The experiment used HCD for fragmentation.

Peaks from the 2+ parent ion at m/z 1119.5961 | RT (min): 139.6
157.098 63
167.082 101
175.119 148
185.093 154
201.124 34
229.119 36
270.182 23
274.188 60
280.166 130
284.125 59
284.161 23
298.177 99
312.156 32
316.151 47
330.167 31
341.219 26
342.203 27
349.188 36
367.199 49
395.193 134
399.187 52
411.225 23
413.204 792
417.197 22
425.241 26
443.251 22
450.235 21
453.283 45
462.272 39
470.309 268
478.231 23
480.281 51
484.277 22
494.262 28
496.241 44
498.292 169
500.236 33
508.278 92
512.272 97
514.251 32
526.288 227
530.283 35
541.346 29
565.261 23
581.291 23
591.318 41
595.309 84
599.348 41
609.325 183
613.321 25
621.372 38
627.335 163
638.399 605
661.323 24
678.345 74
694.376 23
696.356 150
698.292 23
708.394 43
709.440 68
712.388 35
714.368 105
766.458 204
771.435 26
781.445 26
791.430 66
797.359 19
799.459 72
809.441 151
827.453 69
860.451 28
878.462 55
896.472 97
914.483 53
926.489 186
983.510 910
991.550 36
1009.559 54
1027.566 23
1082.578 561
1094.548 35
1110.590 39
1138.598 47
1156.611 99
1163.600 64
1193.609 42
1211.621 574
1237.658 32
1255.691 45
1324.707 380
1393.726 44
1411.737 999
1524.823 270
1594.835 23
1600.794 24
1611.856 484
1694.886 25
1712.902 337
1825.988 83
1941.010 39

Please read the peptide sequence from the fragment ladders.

The precursor is at m/z 1119.5961, its charge is 2+, and its neutral mass is 2237.178 Da.

Reading the y ions from the C-terminus, with water plus a proton (19.018) as the start:
y1 175.119: +156.101 = R
y2 274.188: +99.069 = V
y4 470.309: +196.121 = maybe P + V; order not shown
y5 541.346: +71.037 = A
y6 638.399: +97.053 = P
y7 709.440: +71.041 = A
y8 766.458: +57.018 = G
y9 926.489: +160.031 = C(+57.02)
y10 983.510: +57.021 = G
y11 1082.578: +99.068 = V
y12 1211.621: +129.043 = E
y13 1324.707: +113.086 = L/I
y14 1411.737: +87.030 = S
y15 1524.823: +113.086 = L/I
y16 1611.856: +87.033 = S
y17 1712.902: +101.046 = T
y18 1825.988: +113.086 = L/I
y19 1941.010: +115.022 = D
Between the last y ion and the whole peptide (MH+): 297.17 = an unread stretch

b series (read from the N-terminus; start 1.007, a proton):
b2 185.093: +184.086 = maybe P + S; order not shown
b3 298.177: +113.084 = L/I
b4 413.204: +115.027 = D
b5 526.288: +113.084 = L/I
b6 627.335: +101.047 = T
b7 714.368: +87.033 = S
b8 827.453: +113.085 = L/I
b9 914.483: +87.030 = S
b10 1027.566: +113.083 = L/I
b11 1156.611: +129.045 = E
b12 1255.691: +99.080 = V
b? 1600.794: +345.103 = an unread stretch

So far the sequence reads <184.086>LDLTSLSLEVGC(+57.02)GAPA<196.121>VR, with masses in place of the unread parts. Read L as L or I.

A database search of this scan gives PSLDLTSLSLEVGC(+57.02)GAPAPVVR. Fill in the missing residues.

The gap of 184.086 is PS, calculated 184.085.
The gap of 196.121 is PV, calculated 196.121.
Calculated mass 2237.173 Da; observed 2237.178 Da.

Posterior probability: 0.99
Annotation:
y14	1411.737
y10	983.510
b4	413.204
y6	638.399
y12	1211.621
y11	1082.578
y16	1611.856
y13	1324.707
y17	1712.902
y15	1524.823
y4	470.309
b5	526.288
y8	766.458
y9	926.489
b6-18	609.325
a5	498.292
b6	627.335
b2	185.093
b8-18	809.441
b7-18	696.356
y1	175.119
b4-18	395.193
b3-18	280.166
b7	714.368
b2-18	167.082
b11	1156.611
b3	298.177
b9-18	896.472
b5-18	508.278
y18	1825.988
a8	799.459
b8	827.453
y7	709.440
a2	157.098
y2	274.188
b10-18	1009.559
b9	914.483
internal-SLD	316.151
b11-18	1138.598
y4-17	453.283
b12	1255.691
y14-18	1393.726
y12-18	1193.609
y19	1941.010
p-18(2+)	1110.590
y6-17	621.372
internal-LD	229.119
internal-SL	201.124
internal-DLT-18	312.156
b12-18	1237.658
internal-DLT	330.167
y5	541.346
internal-LDL	342.203
y17-18	1694.886
b16	1600.794
a3	270.182
y16-17	1594.835
b10	1027.566
internal-LDLT	443.251
internal-DLTS	417.197